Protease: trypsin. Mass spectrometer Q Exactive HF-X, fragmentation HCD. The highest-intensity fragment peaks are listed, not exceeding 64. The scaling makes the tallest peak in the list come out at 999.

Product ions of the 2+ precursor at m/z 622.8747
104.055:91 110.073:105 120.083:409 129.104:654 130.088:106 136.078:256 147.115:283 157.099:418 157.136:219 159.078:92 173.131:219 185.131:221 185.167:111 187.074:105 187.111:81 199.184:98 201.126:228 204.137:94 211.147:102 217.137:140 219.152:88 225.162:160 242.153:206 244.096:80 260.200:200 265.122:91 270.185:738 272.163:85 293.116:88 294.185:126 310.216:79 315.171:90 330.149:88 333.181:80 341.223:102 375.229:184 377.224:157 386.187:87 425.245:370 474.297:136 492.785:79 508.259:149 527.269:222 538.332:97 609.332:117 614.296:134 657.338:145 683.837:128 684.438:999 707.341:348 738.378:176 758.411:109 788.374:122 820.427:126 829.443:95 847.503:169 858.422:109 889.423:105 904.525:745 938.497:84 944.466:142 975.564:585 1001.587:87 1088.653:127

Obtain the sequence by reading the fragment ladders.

Neutral mass 1243.735 Da (precursor m/z 622.8747, 2+).

y series, read from the C-terminus, beginning at water plus a proton (19.018):
y1 147.115: +128.097 = K
y2 260.200: +113.085 = L/I
y3 375.229: +115.029 = D
y4 474.297: +99.068 = V
y6 684.438: +210.141 = a gap consistent with L/I + P
y7 847.503: +163.065 = Y
y8 904.525: +57.022 = G
y9 975.564: +71.039 = A
y10 1088.653: +113.089 = L/I
Going from the last y ion to the whole peptide (MH+): 156.09 = a gap consistent with R, or G + V

Here is the b series, read from the N-terminus and starting from a proton (1.007):
b 157.099: +156.092 = a gap consistent with R, or G + V
b 270.185: +113.086 = L/I
b 341.223: +71.038 = A

Putting the steps together: [156.092]LAGY[210.141]VDLK. This is not a full sequence. L stands for leucine or isoleucine, which have the same mass.

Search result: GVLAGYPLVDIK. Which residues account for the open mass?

The gap of 156.092 is GV, calculated 156.090.
The gap of 210.141 is PL, calculated 210.137.
The whole peptide comes to 1243.718 Da, against 1243.735 measured.

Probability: 0.99
Peak assignments: [(129.104, "a(2)+"), (130.088, "y(1)-NH3+"), (136.078, "imm(Y)"), (147.115, "y(1)+"), (157.099, "b(2)+"), (157.136, "int LA-CO"), (185.131, "int LA"), (211.147, "int PL"), (242.153, "int LAG"), (260.200, "y(2)+"), (270.185, "b(3)+"), (310.216, "int PLV"), (341.223, "b(4)+"), (375.229, "y(3)+"), (425.245, "int PLVD"), (474.297, "y(4)+"), (538.332, "int PLVDI"), (684.438, "y(6)+"), (847.503, "y(7)+"), (904.525, "y(8)+"), (975.564, "y(9)+"), (1088.653, "y(10)+")]